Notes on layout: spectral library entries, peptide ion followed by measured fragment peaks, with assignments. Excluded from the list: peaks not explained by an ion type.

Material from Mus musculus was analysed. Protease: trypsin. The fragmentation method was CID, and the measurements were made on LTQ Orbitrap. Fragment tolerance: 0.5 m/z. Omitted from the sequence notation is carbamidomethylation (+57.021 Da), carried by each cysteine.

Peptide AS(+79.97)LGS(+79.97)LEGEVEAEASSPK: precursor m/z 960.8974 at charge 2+
| 912.08 | 100 | = p-H3PO4²⁺
| 1103.36 | 14 | = b10 or y11
| 818.37 | 7 | = y8
| 720.29 | 6 | = b7-H3PO4
| 906.27 | 6 | = b9-H3PO4
| 489.32 | 4 | = y5
| 618.20 | 4 | = y6
| 1432.29 | 3 | = b13
| 721.20 | 3 | = b7-H3PO4+i
| 1303.29 | 2 | = b12
| 1345.42 | 2 | = y13
| 331.18 | 2 | = y3
| 1492.48 | 2 | = b15-H3PO4
| 907.39 | 2 | = b9-H3PO4+i
Match probability: 99%